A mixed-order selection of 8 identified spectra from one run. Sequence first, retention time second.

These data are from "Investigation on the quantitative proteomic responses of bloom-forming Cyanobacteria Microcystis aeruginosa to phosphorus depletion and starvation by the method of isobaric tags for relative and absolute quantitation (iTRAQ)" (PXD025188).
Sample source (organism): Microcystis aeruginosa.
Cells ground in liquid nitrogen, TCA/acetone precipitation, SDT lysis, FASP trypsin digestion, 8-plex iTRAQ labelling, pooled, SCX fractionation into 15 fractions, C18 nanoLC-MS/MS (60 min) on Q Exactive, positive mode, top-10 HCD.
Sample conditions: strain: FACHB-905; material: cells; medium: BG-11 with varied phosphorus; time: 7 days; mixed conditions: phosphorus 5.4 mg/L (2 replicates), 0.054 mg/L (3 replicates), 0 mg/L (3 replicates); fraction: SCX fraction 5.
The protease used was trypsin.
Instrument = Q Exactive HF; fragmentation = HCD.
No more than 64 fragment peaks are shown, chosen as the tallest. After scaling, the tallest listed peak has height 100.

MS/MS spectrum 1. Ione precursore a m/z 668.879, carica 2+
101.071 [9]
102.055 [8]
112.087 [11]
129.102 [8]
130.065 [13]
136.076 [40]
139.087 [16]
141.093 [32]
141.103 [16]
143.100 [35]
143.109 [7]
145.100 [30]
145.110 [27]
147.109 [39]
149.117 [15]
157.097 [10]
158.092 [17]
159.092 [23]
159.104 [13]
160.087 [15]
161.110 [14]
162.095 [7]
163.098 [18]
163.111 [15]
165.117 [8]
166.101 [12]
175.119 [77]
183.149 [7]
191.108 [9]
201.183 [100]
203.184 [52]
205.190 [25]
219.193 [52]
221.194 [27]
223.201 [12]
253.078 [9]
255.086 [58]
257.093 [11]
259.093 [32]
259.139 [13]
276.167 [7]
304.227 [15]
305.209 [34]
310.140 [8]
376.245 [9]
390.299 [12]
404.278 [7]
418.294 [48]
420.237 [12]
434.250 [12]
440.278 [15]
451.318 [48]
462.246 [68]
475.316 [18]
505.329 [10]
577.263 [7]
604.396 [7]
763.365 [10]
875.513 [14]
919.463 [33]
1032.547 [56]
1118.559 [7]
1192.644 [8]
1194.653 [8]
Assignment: [+304.2054]-LGVSVDWTR, secure, 99%
Labelled peaks: y1 +R 175.119, y2 +T 276.167, y3 +W 462.246, y6 +SVD 763.365, y8 +GV 919.463, b1 +[+304.2054]-L 418.294, b2 +G 475.316, b6 875.513, y1-NH3 158.092, y2-NH3 259.139, a1 390.299, immonium R-NH3 112.087, immonium W 159.092
Elution time: 30.2 minutes

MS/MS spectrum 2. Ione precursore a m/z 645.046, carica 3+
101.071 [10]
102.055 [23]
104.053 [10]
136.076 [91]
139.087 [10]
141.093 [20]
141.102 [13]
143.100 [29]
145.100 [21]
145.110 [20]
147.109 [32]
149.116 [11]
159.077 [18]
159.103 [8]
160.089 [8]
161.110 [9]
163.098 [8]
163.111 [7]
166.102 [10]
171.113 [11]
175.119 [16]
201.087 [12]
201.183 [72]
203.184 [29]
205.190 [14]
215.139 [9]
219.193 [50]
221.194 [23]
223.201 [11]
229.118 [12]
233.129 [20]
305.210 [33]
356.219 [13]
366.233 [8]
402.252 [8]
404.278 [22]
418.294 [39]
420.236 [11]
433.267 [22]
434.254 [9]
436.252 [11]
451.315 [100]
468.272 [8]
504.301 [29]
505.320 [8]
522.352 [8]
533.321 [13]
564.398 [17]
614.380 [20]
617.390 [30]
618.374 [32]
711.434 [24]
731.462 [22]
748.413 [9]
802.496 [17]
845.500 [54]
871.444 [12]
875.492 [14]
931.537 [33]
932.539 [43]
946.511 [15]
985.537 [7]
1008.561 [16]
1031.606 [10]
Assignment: [+304.2054]-QALLDYLTPYK[+304.2054], secure, 99%
Labelled peaks: y1 +K[+304.2054] 451.315, y2 +Y 614.380, y3 +P 711.434, y3(2+) 356.219, b1 +[+304.2054]-Q 433.267, b2 +A 504.301, b3 +L 617.390, b5 +LD 845.500, b6 +Y 1008.561, immonium Q 101.071, immonium Y 136.076, intact tag 305.210
Elution time: 40.3 minutes

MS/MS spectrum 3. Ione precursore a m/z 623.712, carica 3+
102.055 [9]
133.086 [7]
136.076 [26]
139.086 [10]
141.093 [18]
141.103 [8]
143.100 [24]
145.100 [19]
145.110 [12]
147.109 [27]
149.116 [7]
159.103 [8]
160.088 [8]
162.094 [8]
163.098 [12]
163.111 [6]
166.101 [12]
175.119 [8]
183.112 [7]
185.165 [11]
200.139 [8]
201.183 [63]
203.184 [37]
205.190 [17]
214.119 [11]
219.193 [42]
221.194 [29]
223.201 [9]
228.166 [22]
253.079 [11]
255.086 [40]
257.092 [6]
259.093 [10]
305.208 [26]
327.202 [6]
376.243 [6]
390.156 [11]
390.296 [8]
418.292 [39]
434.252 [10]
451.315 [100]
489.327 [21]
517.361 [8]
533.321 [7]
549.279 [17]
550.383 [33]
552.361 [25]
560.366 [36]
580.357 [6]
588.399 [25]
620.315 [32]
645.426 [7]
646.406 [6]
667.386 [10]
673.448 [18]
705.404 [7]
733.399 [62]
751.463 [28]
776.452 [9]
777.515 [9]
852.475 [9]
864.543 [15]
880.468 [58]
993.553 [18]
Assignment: [+304.2054]-EDALFIVNLVK[+304.2054], secure, 99%
Labelled peaks: y1 +K[+304.2054] 451.315, y2 +V 550.383, y4 +NL 777.515, b1 +[+304.2054]-E 434.252, b2 +D 549.279, b3 +A 620.315, b4 +L 733.399, b5 +F 880.468, b6 +I 993.553, a4 705.404, a5 852.475, int(IVN) 327.202, immonium E 102.055, intact tag 305.208
Elution time: 44.5 minutes

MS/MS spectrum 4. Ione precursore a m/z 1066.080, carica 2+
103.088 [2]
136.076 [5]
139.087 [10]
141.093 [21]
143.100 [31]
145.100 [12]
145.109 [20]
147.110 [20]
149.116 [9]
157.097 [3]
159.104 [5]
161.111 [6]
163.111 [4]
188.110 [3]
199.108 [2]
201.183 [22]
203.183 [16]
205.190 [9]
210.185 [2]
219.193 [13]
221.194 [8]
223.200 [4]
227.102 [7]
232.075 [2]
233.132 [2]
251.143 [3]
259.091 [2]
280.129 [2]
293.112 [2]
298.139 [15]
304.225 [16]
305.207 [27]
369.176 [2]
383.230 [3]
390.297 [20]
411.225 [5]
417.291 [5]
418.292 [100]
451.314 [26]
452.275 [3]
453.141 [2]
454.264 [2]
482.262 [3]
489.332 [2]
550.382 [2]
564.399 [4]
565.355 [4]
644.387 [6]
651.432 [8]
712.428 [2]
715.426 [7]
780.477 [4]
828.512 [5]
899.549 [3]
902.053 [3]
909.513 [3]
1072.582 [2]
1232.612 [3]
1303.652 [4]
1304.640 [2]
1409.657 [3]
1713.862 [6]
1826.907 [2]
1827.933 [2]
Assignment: [+304.2054]-LPEAIAC[+57.0215]YEESLK[+304.2054], secure, 99%
Labelled peaks: y1 +K[+304.2054] 451.314, y2 +L 564.399, y3 +S 651.432, y4 +E 780.477, y5 +E 909.513, y6 +Y 1072.582, y7 +C[+57.0215] 1232.612, y8 +A 1303.652, y12 1713.862, b1 +[+304.2054]-L 418.292, b3 +PE 644.387, b4 +A 715.426, b5 +I 828.512, b6 +A 899.549, a1 390.297, int(PEA-H2O) 280.129, int(PEA) 298.139, int(PEAI) 411.225, int(C[+57.0215]YE) 453.141, int(PEAIA) 482.262, immonium Y 136.076
Elution time: 42.6 minutes

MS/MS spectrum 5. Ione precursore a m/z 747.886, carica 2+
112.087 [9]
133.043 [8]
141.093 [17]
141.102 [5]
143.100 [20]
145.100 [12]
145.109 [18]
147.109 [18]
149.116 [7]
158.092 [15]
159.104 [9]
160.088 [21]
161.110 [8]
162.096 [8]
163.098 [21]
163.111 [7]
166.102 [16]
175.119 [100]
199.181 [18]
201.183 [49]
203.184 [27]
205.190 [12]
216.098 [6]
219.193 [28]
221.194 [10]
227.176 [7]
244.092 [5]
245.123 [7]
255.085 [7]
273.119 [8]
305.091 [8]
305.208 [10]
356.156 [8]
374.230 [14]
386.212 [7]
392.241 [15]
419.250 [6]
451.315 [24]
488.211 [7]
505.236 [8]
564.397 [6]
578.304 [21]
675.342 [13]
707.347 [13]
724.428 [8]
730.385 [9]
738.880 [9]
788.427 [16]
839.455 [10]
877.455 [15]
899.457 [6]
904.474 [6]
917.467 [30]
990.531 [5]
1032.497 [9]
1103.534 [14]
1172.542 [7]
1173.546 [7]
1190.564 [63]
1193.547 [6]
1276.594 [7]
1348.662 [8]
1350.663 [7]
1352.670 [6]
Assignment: [+304.2054]-SADELGISQDR, secure, 99%
Labelled peaks: y1 +R 175.119, y4 +SQD 505.236, y6 +GI 675.342, y7 +L 788.427, y8 +E 917.467, y9 +D 1032.497, y10 +A 1103.534, b1 +[+304.2054]-S 392.241, b3 +AD 578.304, b4 +E 707.347, b6 +LG 877.455, b7 +I 990.531, y1-NH3 158.092, y2-NH3 273.119, y4-NH3 488.211, y8-H2O 899.457, p-H2O(2+) 738.880, immonium R-NH3 112.087
Elution time: 20.1 minutes

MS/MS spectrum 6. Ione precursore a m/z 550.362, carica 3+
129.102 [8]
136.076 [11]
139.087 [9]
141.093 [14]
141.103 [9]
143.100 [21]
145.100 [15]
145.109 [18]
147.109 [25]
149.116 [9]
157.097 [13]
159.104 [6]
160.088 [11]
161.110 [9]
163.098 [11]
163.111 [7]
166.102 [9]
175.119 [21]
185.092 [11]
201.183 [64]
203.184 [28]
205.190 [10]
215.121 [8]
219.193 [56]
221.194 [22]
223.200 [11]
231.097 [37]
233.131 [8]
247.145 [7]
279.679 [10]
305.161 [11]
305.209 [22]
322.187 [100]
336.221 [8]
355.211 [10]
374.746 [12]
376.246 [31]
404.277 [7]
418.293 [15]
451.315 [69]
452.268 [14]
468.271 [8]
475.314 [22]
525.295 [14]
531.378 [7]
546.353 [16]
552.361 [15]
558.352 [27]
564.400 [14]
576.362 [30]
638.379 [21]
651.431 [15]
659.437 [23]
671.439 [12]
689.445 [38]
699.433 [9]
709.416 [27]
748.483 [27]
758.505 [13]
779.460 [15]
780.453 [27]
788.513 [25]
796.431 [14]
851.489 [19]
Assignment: [+304.2054]-AVTLVIPSLK[+304.2054], secure, 99%
Labelled peaks: y1 +K[+304.2054] 451.315, y2 +L 564.400, y3 +S 651.431, y4 +P 748.483, y4(2+) 374.746, b1 +[+304.2054]-A 376.246, b2 +V 475.314, b3 +T 576.362, b4 +L 689.445, b5 +V 788.513, b3-H2O 558.352, b4-H2O 671.439, intact tag 305.209
Elution time: 35.5 minutes

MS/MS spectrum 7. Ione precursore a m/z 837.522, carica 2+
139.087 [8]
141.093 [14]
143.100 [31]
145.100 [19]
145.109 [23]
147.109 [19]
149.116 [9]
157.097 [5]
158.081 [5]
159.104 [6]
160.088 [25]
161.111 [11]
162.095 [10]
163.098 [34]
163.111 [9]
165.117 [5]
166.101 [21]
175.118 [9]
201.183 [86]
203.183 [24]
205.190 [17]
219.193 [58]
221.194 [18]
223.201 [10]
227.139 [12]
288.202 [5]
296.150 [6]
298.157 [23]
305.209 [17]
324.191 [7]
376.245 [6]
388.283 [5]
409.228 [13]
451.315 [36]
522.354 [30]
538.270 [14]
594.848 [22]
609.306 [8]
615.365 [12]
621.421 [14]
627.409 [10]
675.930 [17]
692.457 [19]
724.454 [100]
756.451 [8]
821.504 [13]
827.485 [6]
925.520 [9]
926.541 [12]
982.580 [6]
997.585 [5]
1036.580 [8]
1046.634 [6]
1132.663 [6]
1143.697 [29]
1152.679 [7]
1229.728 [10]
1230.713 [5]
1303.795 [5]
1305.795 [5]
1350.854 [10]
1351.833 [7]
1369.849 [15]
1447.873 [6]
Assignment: [+42.0106]-ALPPK[+304.2054]EAVAK[+304.2054], secure, 99%
Labelled peaks: y1 +K[+304.2054] 451.315, y2 +A 522.354, y3 +V 621.421, y4 +A 692.457, y5 +E 821.504, y6(2+) +K[+304.2054] 627.409, y7 +P 1350.854, y7(2+) 675.930, y8(2+) +P 724.454, b2 +[+42.0106]-AL 227.139, b3 +P 324.191, b6 +PK[+304.2054]E 982.580, b8 +AV 1152.679, b7-NH3 1036.580, int(PPK[+304.2054]E) 756.451, int(PPK[+304.2054]EA) 827.485, intact tag 305.209
Elution time: 21.1 minutes

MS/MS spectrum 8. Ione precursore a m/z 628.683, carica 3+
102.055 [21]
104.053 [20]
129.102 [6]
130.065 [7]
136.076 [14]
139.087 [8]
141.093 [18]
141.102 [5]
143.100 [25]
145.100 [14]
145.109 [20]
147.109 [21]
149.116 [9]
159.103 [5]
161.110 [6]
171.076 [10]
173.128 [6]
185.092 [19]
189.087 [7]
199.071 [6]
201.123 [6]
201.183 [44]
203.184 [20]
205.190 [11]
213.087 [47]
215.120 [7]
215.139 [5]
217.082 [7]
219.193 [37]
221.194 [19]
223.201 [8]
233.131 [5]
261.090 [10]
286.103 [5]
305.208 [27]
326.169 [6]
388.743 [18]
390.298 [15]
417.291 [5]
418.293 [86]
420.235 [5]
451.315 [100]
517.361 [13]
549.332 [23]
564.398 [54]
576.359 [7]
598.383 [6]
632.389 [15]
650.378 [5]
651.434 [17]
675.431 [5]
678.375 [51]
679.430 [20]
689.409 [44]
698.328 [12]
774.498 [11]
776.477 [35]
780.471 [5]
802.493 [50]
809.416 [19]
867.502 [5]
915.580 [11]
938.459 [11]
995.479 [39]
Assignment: [+304.2054]-IMEMEGLPDLK[+304.2054], secure, 99%
Labelled peaks: y1 +K[+304.2054] 451.315, y2 +L 564.398, y3 +D 679.430, y4 +P 776.477, y4(2+) 388.743, b1 +[+304.2054]-I 418.293, b2 +M 549.332, b3 +E 678.375, b4 +M 809.416, b5 +E 938.459, b6 +G 995.479, a1 390.298, a3 650.378, int(PD-CO) 185.092, int(PD) 213.087, int(ME) 261.090, int(LPD) 326.169, immonium E 102.055, immonium M 104.053, intact tag 305.208
Elution time: 38.4 minutes